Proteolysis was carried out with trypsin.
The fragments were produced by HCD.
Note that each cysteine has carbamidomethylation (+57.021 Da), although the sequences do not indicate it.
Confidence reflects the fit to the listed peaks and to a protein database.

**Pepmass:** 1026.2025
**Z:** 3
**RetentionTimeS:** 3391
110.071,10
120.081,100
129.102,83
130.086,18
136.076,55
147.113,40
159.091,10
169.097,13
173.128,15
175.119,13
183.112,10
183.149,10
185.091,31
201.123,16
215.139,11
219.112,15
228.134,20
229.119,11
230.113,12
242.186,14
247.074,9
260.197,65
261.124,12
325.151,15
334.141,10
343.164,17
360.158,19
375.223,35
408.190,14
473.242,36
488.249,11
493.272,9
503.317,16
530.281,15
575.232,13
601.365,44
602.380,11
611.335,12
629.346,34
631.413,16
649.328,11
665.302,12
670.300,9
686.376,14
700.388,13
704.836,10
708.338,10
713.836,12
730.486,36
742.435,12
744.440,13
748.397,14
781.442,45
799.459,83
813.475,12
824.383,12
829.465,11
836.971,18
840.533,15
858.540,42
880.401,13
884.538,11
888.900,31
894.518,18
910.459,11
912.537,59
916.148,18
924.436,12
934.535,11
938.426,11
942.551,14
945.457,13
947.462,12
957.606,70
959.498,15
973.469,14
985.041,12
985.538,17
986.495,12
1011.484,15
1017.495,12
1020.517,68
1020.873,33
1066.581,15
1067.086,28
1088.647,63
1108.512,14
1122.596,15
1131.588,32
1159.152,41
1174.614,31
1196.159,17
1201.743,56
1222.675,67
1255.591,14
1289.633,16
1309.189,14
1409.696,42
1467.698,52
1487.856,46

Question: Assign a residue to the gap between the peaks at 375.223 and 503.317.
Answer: gap=128.094; residue=lysine (K); residue mass=128.095

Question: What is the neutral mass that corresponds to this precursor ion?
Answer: 3075.586 Da, calculated as (m/z − 1.00728) × 3.

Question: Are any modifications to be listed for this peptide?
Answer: Modifications to report: none.

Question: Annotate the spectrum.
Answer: 147.113 [y1 +K]; 260.197 [y2 +L]; 375.223 [y3 +D]; 503.317 [y4 +K]; 631.413 [y5 +K]; 730.486 [y6 +V]; 858.540 [y7 +Q]; 957.606 [y8 +V]; 1088.647 [y9 +M]; 1201.743 [y10 +L]; 601.365 [y10²⁺]; 985.041 [y17²⁺]; 1066.581 [y18²⁺ +Y]; 1309.189 [y22²⁺]; 575.232 [b5]; 945.457 [b8 +LKE]; 1108.512 [b9 +Y]; 1255.591 [b10 +F]; 824.383 [b14²⁺]; 888.900 [b15²⁺ +E]; 938.426 [b16²⁺ +V]; 129.102 [y1-H2O]; 130.086 [y1-NH3]; 242.186 [y2-H2O]; 840.533 [y7-H2O]; 1122.596 [y19-NH3²⁺]; 185.091 [b2-H2O]; 670.300 [b6-H2O]; 880.401 [b15-NH3²⁺]; 1020.517 [precursor-NH3³⁺]; 201.123 [DL-CO internal]; 228.134 [VQ internal]; 229.119 [DL internal]; 334.141 [FGE internal]; 473.242 [EVLM internal]; 120.081 [imm(F)]; 136.076 [imm(Y)]; 985.538 [y17²⁺+i]; 1067.086 [y18²⁺+i]

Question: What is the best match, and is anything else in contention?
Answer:
  TTEQDLKEYFSTFGEVLMVQVKKDLK, 99%

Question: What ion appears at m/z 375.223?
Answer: At m/z 375.223 the ion is y3, which denotes the last 3 residues (DLK), charge 1+.

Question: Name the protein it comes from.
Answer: TAR DNA-binding protein 43 (TARDBP, Q13148), residues 115 to 140.

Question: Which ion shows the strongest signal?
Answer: m/z 120.081 is assigned as imm(F), that is, the immonium ion of phenylalanine.

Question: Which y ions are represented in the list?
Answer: y1, y2, y3, y4, y5, y6, y7, y8, y9, y10, y17, y18 and y22.